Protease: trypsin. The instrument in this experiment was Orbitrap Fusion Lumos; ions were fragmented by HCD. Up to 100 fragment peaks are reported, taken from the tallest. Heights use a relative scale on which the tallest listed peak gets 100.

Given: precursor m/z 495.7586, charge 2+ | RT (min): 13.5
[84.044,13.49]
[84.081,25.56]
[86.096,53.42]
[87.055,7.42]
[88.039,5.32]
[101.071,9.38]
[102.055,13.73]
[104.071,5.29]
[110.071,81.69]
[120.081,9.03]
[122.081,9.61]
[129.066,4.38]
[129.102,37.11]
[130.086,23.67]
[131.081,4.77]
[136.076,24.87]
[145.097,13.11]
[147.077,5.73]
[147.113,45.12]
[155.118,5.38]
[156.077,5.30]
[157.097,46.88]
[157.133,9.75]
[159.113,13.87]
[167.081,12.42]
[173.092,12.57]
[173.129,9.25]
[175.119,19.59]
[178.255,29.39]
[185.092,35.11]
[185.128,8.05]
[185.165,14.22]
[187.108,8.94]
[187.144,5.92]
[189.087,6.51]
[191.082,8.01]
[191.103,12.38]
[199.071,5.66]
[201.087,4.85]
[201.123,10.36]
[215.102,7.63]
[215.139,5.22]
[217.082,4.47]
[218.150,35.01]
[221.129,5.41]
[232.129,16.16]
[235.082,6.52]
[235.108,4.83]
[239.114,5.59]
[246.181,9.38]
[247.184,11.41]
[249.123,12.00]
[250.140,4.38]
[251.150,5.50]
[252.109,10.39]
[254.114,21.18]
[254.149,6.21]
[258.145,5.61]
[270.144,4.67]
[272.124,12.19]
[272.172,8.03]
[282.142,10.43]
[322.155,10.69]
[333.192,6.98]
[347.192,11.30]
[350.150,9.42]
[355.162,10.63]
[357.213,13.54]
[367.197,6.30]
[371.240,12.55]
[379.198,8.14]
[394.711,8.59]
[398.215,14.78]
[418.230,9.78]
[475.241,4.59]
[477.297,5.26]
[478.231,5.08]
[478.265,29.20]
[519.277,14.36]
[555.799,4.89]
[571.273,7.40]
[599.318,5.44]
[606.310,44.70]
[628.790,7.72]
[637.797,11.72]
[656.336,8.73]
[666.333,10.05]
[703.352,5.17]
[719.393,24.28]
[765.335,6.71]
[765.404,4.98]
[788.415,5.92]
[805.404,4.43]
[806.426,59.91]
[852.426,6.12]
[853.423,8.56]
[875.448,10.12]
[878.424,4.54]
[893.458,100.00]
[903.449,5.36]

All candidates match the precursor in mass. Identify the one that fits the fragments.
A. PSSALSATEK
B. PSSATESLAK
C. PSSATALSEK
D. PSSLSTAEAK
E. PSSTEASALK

D, PSSLSTAEAK.

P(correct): 99%
Assignments: 84.044: immonium E-H2O, 84.081: immonium K-NH3, 86.096: immonium L/I, 102.055: immonium E, 129.102: y1-H2O, 130.086: y1-NH3, 145.097: int. TA-CO, 147.113: y1, 157.097: a2, 167.081: b2-H2O, 173.092: int. TA, 185.092: b2, 189.087: int. ST, 201.087: int. AE, 201.123: y2-NH3, 218.150: y2, 254.114: b3-H2O, 272.124: b3, 347.192: y3, 367.197: b4-H2O, 394.711: y8-H2O 2+, 418.230: y4, 519.277: y5, 606.310: y6, 719.393: y7, 788.415: y8-H2O, 806.426: y8, 875.448: y9-H2O, 893.458: y9